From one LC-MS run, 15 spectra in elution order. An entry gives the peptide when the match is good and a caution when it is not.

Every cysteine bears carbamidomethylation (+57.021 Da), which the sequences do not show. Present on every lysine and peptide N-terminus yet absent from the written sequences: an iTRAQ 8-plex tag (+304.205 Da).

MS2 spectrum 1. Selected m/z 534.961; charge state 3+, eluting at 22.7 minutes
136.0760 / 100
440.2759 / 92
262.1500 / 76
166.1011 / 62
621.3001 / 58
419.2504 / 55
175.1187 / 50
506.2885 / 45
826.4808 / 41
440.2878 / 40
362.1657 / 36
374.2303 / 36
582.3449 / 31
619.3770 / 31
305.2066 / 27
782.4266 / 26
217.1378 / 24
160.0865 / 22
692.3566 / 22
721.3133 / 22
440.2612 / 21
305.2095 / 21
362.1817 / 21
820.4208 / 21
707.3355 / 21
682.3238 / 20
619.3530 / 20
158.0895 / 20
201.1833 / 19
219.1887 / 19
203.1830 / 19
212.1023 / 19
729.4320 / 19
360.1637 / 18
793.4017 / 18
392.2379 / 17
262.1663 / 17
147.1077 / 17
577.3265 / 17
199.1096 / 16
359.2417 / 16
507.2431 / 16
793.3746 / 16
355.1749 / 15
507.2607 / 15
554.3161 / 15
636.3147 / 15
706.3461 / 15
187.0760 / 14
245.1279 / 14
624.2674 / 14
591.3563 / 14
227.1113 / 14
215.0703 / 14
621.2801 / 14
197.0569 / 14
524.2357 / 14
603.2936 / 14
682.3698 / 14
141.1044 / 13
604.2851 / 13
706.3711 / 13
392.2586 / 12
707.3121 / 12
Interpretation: SQGEAPEQILAR - probable, 90%
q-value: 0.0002; Precursor neutral mass: 1601.861 Da
Fragment assignments: {"158.0895": "y1-NH3", "175.1187": "y1", "359.2417": "y3", "440.2612": "y8-H2O++", "577.3265": "b3", "706.3711": "b4", "729.4320": "y6", "826.4808": "y7"}

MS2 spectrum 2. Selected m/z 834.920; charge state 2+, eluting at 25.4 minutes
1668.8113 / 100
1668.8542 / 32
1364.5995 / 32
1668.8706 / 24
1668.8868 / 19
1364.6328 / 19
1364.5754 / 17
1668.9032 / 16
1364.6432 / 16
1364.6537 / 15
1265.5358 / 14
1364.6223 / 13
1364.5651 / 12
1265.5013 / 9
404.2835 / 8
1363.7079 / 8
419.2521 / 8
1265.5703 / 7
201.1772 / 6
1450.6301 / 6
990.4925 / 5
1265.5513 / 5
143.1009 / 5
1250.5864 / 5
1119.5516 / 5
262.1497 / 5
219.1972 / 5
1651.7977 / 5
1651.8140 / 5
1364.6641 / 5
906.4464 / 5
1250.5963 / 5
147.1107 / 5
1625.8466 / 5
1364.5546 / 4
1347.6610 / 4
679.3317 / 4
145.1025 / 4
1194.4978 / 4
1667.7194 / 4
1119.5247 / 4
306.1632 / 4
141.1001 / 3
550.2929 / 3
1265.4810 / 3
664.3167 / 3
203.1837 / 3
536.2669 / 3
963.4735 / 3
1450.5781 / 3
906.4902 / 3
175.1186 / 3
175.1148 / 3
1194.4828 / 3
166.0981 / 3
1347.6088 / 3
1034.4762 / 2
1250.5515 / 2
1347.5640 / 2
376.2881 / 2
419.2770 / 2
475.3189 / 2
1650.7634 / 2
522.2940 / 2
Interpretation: NMEVQVTQEMR - probable, 90%
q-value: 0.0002; Precursor neutral mass: 1667.825 Da
Fragment assignments: {"175.1186": "y1", "306.1632": "y2", "419.2521": "b1", "522.2940": "a2", "550.2929": "b2", "664.3167": "y5", "679.3317": "b3", "990.4925": "y8", "1119.5516": "y9", "1250.5864": "y10", "1363.7079": "b9"}

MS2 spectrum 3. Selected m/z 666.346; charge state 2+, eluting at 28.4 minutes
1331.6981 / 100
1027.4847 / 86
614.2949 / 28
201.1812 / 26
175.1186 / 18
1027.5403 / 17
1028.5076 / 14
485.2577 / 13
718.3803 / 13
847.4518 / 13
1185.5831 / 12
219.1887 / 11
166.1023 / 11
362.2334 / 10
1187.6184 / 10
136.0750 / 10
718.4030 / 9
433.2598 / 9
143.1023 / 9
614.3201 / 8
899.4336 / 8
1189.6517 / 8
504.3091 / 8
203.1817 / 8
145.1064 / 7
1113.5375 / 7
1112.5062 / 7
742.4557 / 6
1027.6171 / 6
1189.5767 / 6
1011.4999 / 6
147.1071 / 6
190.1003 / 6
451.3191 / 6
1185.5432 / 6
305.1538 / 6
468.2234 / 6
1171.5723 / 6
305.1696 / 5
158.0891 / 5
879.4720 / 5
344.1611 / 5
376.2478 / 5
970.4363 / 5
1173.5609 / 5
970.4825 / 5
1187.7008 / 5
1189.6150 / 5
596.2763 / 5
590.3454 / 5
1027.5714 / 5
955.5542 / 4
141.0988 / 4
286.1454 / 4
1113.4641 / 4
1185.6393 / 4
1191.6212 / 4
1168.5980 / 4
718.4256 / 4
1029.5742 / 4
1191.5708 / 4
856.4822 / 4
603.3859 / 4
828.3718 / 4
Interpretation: GAAVDEYFR - secure, 99%
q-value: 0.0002; Precursor neutral mass: 1330.677 Da
Fragment assignments: {"136.0750": "imm Y", "175.1186": "y1", "362.2334": "b1", "468.2234": "y3-NH3", "485.2577": "y3", "504.3091": "b3", "596.2763": "y4-H2O", "603.3859": "b4", "614.2949": "y4", "718.4030": "b5", "847.4518": "b6", "899.4336": "y7", "1331.6981": "parent"}

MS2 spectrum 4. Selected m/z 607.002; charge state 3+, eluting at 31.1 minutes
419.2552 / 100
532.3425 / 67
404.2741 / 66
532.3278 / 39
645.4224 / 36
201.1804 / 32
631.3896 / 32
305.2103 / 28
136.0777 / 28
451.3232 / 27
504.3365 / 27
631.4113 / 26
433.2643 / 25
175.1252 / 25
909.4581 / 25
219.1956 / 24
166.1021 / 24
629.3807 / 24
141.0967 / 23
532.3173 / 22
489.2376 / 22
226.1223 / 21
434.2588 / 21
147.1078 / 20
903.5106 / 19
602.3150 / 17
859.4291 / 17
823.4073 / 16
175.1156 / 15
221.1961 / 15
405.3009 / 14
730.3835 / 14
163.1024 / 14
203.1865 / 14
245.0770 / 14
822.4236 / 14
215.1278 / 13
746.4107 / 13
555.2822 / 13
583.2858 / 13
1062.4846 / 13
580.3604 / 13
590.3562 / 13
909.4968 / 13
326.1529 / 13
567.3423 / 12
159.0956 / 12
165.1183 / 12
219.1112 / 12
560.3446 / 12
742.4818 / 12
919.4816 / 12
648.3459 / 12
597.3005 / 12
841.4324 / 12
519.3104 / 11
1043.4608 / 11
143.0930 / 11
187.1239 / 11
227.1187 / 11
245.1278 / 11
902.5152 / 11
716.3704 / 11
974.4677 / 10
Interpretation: NILLSNEQLENAR picked at isotope +1 - probable, 85% or QVPLASPSSMSAALR - outside chance, 10%
Precursor neutral mass: 1817.984 Da (M+1 peak)
Fragment assignments for the leading candidate: {"175.1156": "y1", "245.1278": "y4++", "305.2103": "cleaved tag", "419.2552": "b1", "489.2376": "y4", "504.3365": "a2", "532.3425": "b2", "602.3150": "y5", "645.4224": "b3", "730.3835": "y6", "841.4324": "y7-H2O", "859.4291": "y7", "1043.4608": "y9-NH3"}

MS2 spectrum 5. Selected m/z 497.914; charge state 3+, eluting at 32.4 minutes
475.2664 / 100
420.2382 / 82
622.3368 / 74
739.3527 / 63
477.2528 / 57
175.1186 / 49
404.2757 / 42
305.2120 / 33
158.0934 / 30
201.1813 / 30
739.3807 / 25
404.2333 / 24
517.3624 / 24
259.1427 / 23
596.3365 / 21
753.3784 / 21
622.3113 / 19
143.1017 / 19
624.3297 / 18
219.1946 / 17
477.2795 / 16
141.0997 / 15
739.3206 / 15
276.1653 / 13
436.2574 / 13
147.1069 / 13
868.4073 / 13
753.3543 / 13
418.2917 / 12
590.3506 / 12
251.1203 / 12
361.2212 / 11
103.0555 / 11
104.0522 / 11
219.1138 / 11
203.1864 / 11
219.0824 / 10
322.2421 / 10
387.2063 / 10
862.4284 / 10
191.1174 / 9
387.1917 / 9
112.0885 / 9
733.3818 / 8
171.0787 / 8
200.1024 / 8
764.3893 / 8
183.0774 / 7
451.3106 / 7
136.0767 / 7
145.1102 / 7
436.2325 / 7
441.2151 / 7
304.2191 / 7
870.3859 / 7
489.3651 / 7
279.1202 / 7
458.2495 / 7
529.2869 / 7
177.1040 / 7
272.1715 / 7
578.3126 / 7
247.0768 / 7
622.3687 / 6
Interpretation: DGFDMFAQTR - secure, 99%
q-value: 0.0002; Precursor neutral mass: 1490.720 Da
Fragment assignments: {"104.0522": "imm M", "158.0934": "y1-NH3", "175.1186": "y1", "191.1174": "internal FA-CO", "200.1024": "internal AQ", "219.1138": "internal FA", "259.1427": "y2-NH3", "276.1653": "y2", "305.2120": "cleaved tag", "387.1917": "y3-NH3", "420.2382": "b1", "475.2664": "y4", "477.2528": "b2", "596.3365": "a3", "622.3368": "y5", "624.3297": "b3", "739.3527": "b4", "753.3784": "y6", "868.4073": "y7", "870.3859": "b5"}

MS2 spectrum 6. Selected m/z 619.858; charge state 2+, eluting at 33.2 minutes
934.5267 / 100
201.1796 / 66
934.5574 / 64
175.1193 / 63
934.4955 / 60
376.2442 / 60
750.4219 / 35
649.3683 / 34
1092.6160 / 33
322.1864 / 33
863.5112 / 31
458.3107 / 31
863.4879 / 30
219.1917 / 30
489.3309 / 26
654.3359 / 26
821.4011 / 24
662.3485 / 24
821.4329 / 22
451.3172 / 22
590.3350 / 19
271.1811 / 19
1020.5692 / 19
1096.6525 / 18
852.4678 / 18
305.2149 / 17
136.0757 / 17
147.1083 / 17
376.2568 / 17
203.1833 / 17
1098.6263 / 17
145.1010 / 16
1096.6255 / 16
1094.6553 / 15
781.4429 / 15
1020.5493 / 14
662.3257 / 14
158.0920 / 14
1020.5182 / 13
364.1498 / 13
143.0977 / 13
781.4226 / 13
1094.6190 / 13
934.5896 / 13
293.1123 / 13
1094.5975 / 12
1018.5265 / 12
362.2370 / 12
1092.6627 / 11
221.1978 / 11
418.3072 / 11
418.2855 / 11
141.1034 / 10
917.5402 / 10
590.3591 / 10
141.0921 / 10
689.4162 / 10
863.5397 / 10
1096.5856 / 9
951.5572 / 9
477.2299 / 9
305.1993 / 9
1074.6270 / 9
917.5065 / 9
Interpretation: IGDVVEFR - probable, 90%
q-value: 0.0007; Precursor neutral mass: 1237.701 Da
Fragment assignments: {"158.0920": "y1-NH3", "175.1193": "y1", "305.2149": "cleaved tag", "322.1864": "y2", "590.3350": "b3", "649.3683": "y5", "689.4162": "b4", "821.4011": "y7", "917.5402": "b6"}

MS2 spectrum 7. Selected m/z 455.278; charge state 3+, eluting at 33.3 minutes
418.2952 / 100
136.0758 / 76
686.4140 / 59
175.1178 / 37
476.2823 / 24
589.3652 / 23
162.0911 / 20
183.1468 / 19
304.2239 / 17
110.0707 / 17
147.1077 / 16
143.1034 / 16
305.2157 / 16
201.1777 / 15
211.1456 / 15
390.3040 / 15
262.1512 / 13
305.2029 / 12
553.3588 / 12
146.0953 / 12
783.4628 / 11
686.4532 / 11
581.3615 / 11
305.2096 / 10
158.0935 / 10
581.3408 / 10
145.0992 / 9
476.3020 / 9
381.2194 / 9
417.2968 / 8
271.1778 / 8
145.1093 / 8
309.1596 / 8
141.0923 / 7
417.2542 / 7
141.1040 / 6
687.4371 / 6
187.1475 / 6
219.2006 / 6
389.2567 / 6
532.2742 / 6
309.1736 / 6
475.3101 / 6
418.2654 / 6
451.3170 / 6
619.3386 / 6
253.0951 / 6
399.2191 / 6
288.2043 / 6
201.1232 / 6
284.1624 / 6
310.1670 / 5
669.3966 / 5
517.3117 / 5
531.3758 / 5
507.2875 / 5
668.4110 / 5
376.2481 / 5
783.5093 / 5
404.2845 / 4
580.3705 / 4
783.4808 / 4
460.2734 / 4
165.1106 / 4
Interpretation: LYPPLSTIR - secure, 99%
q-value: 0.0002; Precursor neutral mass: 1362.812 Da
Fragment assignments: {"136.0758": "imm Y", "158.0935": "y1-NH3", "175.1178": "y1", "201.1232": "internal LS", "211.1456": "internal PL", "271.1778": "y2-NH3", "288.2043": "y2", "305.2096": "cleaved tag", "389.2567": "y3", "390.3040": "a1", "418.2952": "b1", "476.2823": "y4", "553.3588": "a2", "581.3615": "b2", "589.3652": "y5", "668.4110": "y6-H2O", "669.3966": "y6-NH3", "686.4140": "y6", "783.4808": "y7"}

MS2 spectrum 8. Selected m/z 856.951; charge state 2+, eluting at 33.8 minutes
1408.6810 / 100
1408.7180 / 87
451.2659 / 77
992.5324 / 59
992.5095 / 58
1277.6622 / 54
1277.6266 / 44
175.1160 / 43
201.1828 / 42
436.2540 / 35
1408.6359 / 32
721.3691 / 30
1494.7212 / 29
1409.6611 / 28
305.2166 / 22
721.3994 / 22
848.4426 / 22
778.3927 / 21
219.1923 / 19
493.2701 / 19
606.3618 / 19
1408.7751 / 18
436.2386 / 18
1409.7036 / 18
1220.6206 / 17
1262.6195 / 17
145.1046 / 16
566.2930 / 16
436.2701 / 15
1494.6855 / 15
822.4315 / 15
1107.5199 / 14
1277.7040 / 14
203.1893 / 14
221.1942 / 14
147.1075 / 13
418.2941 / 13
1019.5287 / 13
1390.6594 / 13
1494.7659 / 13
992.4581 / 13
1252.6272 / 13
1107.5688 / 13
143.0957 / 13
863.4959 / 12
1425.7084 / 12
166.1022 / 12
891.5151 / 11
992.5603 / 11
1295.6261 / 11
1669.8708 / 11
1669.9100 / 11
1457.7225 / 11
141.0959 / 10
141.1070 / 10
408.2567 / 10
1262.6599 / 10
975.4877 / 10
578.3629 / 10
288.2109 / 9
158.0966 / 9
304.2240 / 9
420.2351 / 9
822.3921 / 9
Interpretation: MGLDGLQQDYIR - secure, 99%
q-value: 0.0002; Precursor neutral mass: 1711.887 Da
Fragment assignments: {"175.1160": "y1", "408.2567": "a1", "436.2540": "b1", "451.2659": "y3", "493.2701": "b2", "566.2930": "y4", "578.3629": "a3", "606.3618": "b3", "721.3994": "b4", "778.3927": "b5", "848.4426": "parent-NH3++", "975.4877": "y8-NH3", "992.5095": "y8", "1220.6206": "y10", "1262.6195": "b9", "1277.6622": "y11", "1408.6810": "b10-NH3", "1425.7084": "b10"}

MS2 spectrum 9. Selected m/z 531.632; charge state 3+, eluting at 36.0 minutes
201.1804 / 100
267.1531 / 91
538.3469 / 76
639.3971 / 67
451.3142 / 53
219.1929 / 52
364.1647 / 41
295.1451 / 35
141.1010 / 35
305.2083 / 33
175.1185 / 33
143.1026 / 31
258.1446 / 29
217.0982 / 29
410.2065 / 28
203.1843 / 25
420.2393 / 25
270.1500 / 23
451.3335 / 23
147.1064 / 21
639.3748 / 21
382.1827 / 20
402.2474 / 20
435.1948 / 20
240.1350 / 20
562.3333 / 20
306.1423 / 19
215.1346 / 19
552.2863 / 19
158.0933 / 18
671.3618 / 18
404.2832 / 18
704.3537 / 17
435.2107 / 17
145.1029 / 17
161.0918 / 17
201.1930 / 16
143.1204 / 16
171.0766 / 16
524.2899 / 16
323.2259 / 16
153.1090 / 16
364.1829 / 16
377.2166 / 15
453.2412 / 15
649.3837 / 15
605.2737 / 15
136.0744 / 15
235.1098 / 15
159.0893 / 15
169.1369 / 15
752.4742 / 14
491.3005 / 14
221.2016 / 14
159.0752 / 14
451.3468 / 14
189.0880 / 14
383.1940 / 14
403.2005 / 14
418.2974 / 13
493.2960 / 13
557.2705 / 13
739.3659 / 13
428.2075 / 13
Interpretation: WAVVSGATDGIGR - uncertain, 50% or something else - uncertain, 50%
Precursor neutral mass: 1591.874 Da
Fragment assignments: {"158.0933": "y1-NH3", "159.0893": "imm W", "175.1185": "y1", "402.2474": "y4", "491.3005": "b1", "562.3333": "b2"}

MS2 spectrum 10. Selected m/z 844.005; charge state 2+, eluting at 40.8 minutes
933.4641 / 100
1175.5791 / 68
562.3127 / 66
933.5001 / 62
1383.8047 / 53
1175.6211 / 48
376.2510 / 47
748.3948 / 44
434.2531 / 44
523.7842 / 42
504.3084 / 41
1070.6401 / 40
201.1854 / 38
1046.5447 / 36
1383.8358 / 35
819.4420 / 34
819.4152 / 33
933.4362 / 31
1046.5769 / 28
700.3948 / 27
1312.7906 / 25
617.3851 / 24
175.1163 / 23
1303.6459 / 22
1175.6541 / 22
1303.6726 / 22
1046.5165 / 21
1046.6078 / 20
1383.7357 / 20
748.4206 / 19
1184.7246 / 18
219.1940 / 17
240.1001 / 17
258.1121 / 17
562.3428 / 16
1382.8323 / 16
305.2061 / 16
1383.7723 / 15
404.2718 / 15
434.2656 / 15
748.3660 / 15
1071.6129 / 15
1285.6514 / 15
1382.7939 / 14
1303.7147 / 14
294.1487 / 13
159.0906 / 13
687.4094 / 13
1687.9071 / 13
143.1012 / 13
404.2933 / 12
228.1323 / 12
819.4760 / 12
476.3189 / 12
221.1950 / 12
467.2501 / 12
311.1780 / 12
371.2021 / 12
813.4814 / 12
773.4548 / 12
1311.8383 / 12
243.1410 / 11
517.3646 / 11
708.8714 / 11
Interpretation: AQIGTVLPSLIDR - probable, 90%
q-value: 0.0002; Precursor neutral mass: 1685.995 Da
Fragment assignments: {"175.1163": "y1", "376.2510": "b1", "476.3189": "a2", "504.3084": "b2", "617.3851": "b3", "700.3948": "y6", "813.4814": "y7", "1070.6401": "y10"}

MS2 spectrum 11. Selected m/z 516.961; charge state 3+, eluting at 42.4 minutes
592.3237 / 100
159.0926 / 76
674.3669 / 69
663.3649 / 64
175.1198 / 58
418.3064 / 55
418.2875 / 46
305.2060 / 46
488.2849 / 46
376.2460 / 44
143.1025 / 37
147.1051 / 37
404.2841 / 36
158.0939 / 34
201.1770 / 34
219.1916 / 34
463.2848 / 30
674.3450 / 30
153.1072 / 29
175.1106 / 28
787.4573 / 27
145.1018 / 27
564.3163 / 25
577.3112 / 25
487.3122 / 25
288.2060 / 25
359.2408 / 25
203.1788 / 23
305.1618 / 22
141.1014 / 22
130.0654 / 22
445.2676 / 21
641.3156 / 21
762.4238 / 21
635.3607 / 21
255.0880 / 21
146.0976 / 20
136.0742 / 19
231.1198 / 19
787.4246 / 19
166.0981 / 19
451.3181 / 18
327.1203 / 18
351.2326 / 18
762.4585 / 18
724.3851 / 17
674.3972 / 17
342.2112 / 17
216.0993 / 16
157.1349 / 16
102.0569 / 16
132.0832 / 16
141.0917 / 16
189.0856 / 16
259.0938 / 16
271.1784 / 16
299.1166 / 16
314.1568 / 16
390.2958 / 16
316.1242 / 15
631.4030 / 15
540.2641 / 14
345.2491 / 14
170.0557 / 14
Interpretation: ASEAVLWEALR - secure, 99%
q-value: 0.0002; Precursor neutral mass: 1547.861 Da
Fragment assignments: {"102.0569": "imm E", "158.0939": "y1-NH3", "159.0926": "imm W", "175.1198": "y1", "271.1784": "y2-NH3", "288.2060": "y2", "342.2112": "y3-NH3", "359.2408": "y3", "376.2460": "b1", "445.2676": "b2-H2O", "463.2848": "b2", "488.2849": "y4", "592.3237": "b3", "663.3649": "b4", "674.3669": "y5", "762.4238": "b5", "787.4573": "y6"}

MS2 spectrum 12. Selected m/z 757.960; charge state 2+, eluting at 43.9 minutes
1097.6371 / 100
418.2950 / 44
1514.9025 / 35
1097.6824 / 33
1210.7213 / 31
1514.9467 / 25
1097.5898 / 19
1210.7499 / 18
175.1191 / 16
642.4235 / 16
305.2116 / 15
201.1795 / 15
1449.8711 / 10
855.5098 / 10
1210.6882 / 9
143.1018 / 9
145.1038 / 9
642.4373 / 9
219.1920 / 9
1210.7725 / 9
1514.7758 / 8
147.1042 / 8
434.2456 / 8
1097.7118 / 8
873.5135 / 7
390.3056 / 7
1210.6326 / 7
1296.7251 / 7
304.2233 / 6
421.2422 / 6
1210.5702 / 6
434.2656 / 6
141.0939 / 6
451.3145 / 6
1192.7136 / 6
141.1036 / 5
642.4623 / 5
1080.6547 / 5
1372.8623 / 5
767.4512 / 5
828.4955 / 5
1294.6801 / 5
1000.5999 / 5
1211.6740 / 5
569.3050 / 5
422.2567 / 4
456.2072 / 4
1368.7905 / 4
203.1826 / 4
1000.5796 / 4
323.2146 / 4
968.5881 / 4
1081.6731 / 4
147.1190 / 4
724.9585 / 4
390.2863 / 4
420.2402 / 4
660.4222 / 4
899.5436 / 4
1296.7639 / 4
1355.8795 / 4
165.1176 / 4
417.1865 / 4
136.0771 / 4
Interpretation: LPTAADLLQIR - secure, 99%
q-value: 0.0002; Precursor neutral mass: 1513.905 Da
Fragment assignments: {"175.1191": "y1", "305.2116": "cleaved tag", "390.3056": "a1", "418.2950": "b1", "456.2072": "internal PTAAD", "642.4235": "y5", "828.4955": "y7", "873.5135": "b6", "899.5436": "y8", "968.5881": "b7-H2O", "1000.5796": "y9", "1081.6731": "b8-H2O", "1097.6371": "y10", "1210.6882": "b9-NH3"}

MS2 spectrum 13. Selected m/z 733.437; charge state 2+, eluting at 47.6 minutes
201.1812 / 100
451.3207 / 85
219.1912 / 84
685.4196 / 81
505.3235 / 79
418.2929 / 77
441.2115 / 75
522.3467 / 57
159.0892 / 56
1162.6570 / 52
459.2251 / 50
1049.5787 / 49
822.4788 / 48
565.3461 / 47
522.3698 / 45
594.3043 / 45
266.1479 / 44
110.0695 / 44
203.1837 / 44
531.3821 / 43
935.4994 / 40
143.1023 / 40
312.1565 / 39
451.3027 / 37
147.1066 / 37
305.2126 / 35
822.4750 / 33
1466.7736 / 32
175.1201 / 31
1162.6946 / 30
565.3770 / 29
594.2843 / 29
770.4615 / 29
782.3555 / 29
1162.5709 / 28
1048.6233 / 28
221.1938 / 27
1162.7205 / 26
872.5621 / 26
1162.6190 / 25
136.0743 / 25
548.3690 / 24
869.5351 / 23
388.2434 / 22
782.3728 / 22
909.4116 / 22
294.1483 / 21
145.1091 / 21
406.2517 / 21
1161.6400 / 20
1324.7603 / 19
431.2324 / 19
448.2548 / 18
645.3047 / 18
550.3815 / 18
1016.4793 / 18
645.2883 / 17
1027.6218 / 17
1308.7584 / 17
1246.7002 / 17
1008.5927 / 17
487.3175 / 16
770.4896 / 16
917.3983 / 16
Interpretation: LLLLDYAANR - probable, 90%
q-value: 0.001; Precursor neutral mass: 1464.859 Da
Fragment assignments: {"136.0743": "imm Y", "175.1201": "y1", "305.2126": "cleaved tag", "418.2929": "b1", "431.2324": "y4", "531.3821": "b2", "594.3043": "y5", "872.5621": "b5", "935.4994": "y8"}

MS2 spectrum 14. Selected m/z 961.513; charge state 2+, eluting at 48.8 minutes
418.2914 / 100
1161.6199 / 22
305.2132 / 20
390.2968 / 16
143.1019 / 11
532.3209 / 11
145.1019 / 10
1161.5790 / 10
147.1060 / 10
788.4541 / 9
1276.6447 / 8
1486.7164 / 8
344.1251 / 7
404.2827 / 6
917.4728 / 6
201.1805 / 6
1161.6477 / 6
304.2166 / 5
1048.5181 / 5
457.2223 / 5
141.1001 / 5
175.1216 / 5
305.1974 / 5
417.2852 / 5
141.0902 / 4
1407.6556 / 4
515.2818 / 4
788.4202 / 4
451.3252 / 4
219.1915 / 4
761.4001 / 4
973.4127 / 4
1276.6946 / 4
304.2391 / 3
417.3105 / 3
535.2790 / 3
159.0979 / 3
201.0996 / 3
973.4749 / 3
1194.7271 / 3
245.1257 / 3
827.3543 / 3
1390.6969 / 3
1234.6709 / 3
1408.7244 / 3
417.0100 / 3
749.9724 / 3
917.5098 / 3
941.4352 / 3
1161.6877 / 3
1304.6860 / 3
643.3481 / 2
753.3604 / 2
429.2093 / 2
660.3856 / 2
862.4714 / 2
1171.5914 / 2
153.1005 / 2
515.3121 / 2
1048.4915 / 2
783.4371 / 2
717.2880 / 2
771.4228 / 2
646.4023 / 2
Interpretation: IPMDIMEQQPFLR - secure, 99%
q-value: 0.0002; Precursor neutral mass: 1921.011 Da
Fragment assignments: {"175.1216": "y1", "305.2132": "cleaved tag", "344.1251": "internal PMD", "390.2968": "a1", "418.2914": "b1", "532.3209": "y4", "643.3481": "y5-NH3", "646.4023": "b3", "660.3856": "y5", "771.4228": "y6-NH3", "788.4541": "y6", "917.4728": "y7", "1048.5181": "y8", "1161.6199": "y9", "1276.6447": "y10", "1390.6969": "b9", "1407.6556": "y11", "1486.7164": "y12-H2O"}

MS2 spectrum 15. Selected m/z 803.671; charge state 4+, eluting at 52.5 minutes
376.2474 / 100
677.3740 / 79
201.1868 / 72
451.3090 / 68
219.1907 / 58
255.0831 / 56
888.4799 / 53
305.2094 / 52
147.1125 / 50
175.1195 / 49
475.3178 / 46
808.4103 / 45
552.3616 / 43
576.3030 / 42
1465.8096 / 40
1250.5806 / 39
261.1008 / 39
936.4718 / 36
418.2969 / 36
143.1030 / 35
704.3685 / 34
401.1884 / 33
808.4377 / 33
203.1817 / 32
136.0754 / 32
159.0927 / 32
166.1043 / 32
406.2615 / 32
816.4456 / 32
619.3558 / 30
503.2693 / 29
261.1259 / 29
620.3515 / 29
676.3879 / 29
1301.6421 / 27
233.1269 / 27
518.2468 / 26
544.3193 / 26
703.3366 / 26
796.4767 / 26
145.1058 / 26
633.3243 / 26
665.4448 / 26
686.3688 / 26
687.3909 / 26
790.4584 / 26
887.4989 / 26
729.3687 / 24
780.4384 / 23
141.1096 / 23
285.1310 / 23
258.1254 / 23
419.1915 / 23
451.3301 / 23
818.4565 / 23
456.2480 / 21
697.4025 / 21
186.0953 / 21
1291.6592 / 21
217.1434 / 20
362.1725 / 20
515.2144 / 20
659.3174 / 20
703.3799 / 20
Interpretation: TVDGMQQEGMPYTGVLYAGIMLTK - probable, 90%
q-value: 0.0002; Precursor neutral mass: 3210.655 Da
Fragment assignments: {"136.0754": "imm Y", "305.2094": "cleaved tag", "406.2615": "b1", "451.3090": "y1", "552.3616": "y2", "620.3515": "b3", "665.4448": "y3", "677.3740": "b4", "796.4767": "y4", "808.4103": "b5", "936.4718": "b6", "1250.5806": "b9"}

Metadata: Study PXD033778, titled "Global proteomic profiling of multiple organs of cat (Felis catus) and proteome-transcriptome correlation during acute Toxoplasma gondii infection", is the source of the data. Derived from Felis catus. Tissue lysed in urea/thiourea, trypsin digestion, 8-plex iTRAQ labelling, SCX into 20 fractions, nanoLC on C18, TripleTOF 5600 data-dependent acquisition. The sample: time: 7 days post-infection. Digest: trypsin. Measured on TripleTOF 5600.